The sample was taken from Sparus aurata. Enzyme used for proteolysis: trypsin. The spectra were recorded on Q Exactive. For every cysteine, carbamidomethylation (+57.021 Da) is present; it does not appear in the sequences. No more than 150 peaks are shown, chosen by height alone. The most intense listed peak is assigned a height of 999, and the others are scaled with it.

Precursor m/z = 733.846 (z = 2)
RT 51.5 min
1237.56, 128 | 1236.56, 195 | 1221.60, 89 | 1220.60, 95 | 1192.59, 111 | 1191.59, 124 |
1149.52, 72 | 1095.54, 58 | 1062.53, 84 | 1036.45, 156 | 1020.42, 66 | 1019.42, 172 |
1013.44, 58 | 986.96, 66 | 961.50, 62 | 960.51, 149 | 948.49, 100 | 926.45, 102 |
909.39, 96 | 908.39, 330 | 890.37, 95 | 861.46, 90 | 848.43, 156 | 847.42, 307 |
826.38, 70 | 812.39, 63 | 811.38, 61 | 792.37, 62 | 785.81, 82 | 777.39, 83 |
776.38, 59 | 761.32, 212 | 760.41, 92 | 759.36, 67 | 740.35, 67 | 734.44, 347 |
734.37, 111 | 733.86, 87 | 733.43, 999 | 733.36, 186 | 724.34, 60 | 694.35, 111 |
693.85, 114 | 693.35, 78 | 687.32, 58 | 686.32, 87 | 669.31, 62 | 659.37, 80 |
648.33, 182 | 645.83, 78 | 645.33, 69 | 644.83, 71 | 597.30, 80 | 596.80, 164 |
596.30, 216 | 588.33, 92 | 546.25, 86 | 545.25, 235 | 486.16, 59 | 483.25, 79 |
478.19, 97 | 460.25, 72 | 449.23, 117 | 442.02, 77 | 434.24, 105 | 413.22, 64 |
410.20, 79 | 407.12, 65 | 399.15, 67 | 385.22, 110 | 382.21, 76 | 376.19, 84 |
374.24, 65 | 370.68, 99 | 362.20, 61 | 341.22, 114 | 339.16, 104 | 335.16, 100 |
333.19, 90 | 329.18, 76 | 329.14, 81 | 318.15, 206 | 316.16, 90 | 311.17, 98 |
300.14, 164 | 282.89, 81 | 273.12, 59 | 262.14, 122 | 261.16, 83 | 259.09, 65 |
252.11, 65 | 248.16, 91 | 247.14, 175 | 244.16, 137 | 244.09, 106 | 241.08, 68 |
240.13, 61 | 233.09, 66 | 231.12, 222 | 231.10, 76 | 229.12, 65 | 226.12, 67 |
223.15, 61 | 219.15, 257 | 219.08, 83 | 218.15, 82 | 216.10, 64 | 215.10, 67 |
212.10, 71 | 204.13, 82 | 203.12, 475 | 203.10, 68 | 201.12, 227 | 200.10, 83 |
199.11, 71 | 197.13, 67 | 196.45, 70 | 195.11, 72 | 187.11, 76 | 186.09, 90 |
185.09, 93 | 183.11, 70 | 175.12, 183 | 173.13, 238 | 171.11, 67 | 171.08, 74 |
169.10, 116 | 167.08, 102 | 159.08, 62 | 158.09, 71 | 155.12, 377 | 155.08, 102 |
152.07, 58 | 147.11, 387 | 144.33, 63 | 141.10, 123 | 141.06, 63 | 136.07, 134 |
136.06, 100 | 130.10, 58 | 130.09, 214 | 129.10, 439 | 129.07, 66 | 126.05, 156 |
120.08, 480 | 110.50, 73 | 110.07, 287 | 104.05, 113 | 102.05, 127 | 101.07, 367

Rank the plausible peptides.
VMSLQFSECHTK
Confidence: 99%

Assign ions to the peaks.
101.07 imm Q, 102.05 imm E, 104.05 imm M, 110.07 imm H, 120.08 imm F, 129.10 y1-H2O, 130.09 y1-NH3, 130.10 y1-H2O+i, 147.11 y1, 203.12 a2, 231.12 b2, 248.16 y2, 300.14 b3-H2O, 311.17 SLQ-H2O internal, 318.15 b3, 329.18 SLQ internal, 385.22 y3, 413.22 b4-H2O, 545.25 y4, 546.25 y4+i, 761.32 y6, 890.37 y7-H2O, 908.39 y7, 909.39 y7+i, 1019.42 y8-NH3, 1020.42 y8-NH3+i, 1036.45 y8, 1149.52 y9, 1236.56 y10, 1237.56 y10+i
Probable co-eluting peptide: VFSANSTTAGAELAK/2 at m/z 733.88, with 218.15 y2, 247.14 b2, 588.33 y6, 659.37 y7, 760.41 y8, 861.46 y9, 1062.53 y11, 1220.60 y13